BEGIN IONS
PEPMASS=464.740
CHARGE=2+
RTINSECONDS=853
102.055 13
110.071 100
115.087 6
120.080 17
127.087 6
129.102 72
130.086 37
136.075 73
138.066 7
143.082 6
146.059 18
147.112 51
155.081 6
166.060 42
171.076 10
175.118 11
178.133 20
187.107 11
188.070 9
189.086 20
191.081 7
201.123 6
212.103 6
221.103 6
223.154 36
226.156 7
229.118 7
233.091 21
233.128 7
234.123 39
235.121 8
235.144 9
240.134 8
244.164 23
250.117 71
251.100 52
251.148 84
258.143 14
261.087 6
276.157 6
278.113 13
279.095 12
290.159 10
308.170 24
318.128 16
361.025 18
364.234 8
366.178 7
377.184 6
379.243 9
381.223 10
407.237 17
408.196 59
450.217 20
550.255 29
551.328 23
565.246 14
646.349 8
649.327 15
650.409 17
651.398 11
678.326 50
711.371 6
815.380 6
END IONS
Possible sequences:
1. LHLDSSEK (prob. 0.99)
Chemical formula: C39H65N11O15
Explained intensity: 43%
Observed mass: 927.465 Da
Order not shown by the fragments: none
Peak labels: 102.055 [immonium E], 110.071 [immonium H], 129.102 [y1-H2O], 130.086 [y1-NH3], 147.112 [y1], 223.154 [a2], 240.134 [b4 2+], 251.148 [b2], 258.143 [y2-H2O], 276.157 [y2], 364.234 [b3], 366.178 [HLD internal], 408.196 [y7 2+], 450.217 [y4], 565.246 [y5], 678.326 [y6], 815.380 [y7]

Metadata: The peptides result from digestion with trypsin. Spectra from Q Exactive, fragmentation method HCD.